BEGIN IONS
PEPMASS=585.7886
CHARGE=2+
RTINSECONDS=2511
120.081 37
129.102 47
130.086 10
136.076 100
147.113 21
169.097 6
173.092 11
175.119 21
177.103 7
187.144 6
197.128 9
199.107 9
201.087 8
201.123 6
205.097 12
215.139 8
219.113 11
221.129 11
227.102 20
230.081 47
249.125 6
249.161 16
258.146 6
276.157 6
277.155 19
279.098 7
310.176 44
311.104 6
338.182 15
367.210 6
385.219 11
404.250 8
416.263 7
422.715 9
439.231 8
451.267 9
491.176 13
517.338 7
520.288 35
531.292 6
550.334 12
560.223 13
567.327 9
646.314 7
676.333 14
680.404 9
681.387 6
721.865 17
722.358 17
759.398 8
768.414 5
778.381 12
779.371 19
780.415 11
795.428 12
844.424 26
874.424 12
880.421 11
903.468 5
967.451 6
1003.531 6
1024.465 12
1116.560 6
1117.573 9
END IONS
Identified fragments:
m/z 147.11: y1
m/z 276.16: y2
m/z 404.25: y3
m/z 517.34: y4
m/z 680.40: y5
m/z 795.43: y6
m/z 491.18: b4
m/z 1024.47: b8
m/z 129.10: y1-18
m/z 130.09: y1-17
m/z 258.15: y2-18
m/z 136.08: immonium Y
Putative peptide: [Gln->pyro-Glu]-QTYDYLKEK, probability 99%
PTMs: cyclisation to pyroglutamate on the N-terminus
Elemental formula: C54H79N11O18
Mass error: +1.9 ppm
Bonds covered: 6 of 8
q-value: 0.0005
Organism: Dicentrarchus labrax
Looks chimeric with: YM[Oxidation]PEVNKDLDDLQR/3 at m/z 584.61, with y1 175.12, b2 311.10, y3 416.26, y4 531.29, y5 646.31, y6 759.40, y7 874.42

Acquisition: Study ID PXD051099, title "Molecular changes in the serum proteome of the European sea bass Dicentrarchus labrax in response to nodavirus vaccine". Sample source (organism): Dicentrarchus labrax. Sample details: material: blood serum. Proteins were proteolysed with trypsin. Measurements were performed with Orbitrap Exploris 480 as the instrument.